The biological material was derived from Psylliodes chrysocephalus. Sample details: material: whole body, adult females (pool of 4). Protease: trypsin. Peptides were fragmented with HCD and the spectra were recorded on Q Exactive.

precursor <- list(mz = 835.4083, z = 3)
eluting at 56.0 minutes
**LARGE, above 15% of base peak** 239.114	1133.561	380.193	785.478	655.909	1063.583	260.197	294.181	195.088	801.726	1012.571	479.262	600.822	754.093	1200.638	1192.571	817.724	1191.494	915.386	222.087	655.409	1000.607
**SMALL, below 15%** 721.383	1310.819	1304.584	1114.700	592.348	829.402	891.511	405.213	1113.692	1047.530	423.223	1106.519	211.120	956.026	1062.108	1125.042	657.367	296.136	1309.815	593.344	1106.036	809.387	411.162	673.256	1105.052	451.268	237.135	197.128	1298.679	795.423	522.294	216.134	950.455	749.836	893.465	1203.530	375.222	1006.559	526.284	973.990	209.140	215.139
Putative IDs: {"THGDFDLEFEIHGLENKVEFK": 0.99}
Modified residues: none
Calculated monoisotopic mass: 2503.2020 Da
Protein match: Apolipophorin (PSYICH_LOCUS3168, A0A9P0CET2)
Position in protein: 1299-1319
Protein's organism: Psylliodes chrysocephalus
Measured neutral mass: 2503.203 Da
Residues whose order the peaks leave open: L7-E8, F9-E10, E15-K17, F20-K21
Annotated peaks:
239.114,b_2
1133.561,y_19^2
380.193,internal-EIH
1063.583,y_9
294.181,y_2
195.088,internal-HG
801.726,y_20^3
600.822,y_10^2
1200.638,y_10
1191.494,b_10
915.386,b_8
1304.584,b_11
829.402,prec-H2O^3
405.213,y_3-H2O
1047.530,y_17^2
423.223,y_3
211.120,a_2
1125.042,y_19-NH3^2
657.367,y_11^2
296.136,b_3
1106.036,b_19^2
411.162,b_4
673.256,b_6
1105.052,y_18^2
795.423,y_13^2
522.294,y_4
749.836,b_13^2
893.465,y_7
1006.559,y_8
973.990,y_16^2